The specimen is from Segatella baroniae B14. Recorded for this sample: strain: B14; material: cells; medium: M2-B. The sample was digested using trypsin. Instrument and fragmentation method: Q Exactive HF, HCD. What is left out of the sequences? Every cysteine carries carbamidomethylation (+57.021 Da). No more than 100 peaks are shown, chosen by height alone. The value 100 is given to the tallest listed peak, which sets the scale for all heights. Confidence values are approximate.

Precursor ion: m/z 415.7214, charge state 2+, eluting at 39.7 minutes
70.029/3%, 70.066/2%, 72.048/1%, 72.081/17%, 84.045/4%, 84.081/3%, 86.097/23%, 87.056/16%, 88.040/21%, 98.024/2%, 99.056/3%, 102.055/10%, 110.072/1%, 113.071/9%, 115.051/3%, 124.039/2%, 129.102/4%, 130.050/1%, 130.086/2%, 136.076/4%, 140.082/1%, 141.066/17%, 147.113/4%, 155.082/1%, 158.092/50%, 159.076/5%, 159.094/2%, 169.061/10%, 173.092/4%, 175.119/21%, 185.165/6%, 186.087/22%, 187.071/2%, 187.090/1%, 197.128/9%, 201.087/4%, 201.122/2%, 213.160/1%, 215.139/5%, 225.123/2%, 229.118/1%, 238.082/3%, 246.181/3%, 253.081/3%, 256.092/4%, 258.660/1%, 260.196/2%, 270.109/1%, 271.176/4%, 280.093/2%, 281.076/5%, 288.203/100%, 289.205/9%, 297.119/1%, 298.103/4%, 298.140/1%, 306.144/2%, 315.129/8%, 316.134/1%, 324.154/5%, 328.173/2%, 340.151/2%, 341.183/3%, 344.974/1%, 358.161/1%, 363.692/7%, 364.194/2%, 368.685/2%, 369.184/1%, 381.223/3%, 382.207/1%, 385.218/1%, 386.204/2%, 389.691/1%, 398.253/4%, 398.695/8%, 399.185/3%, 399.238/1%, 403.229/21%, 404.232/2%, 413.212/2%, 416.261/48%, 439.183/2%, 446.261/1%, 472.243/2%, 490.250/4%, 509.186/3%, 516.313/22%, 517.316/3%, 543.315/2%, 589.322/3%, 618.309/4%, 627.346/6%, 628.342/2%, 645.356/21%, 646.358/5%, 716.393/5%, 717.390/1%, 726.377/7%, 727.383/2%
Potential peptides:
  NAEIDIR: 0.99
Theoretical neutral mass: 829.4294 Da; Explained intensity: 61%; Cleavages seen: 6 of 6; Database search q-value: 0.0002; Measured neutral mass: 829.428 Da; Stretches of unproven order: none
Explained peaks: immonium E-18 = 84.045 | immonium L/I = 86.097 | a1 = 87.056 | immonium D = 88.040 | immonium E = 102.055 | a2 = 158.092 | a2 13C = 159.094 | b2-17 = 169.061 | AE-28 internal = 173.092 | y1 = 175.119 | b2 = 186.087 | b2 13C = 187.090 | AE internal = 201.087 | ID-28 internal = 201.122 | ID internal = 229.118 | y4^2 = 258.660 | y2-17 = 271.176 | y2 = 288.203 | y2 13C = 289.205 | b3-18 = 297.119 | b3-17 = 298.103 | b3 = 315.129 | b3 13C = 316.134 | EID-18 internal = 340.151 | EID internal = 358.161 | y3-18 = 385.218 | y3-17 = 386.204 | y3 = 403.229 | y3 13C = 404.232 | y4 = 516.313 | y4 13C = 517.316 | y5-18 = 627.346 | y5 = 645.356 | y5 13C = 646.358 | y6 = 716.393 | y6 13C = 717.390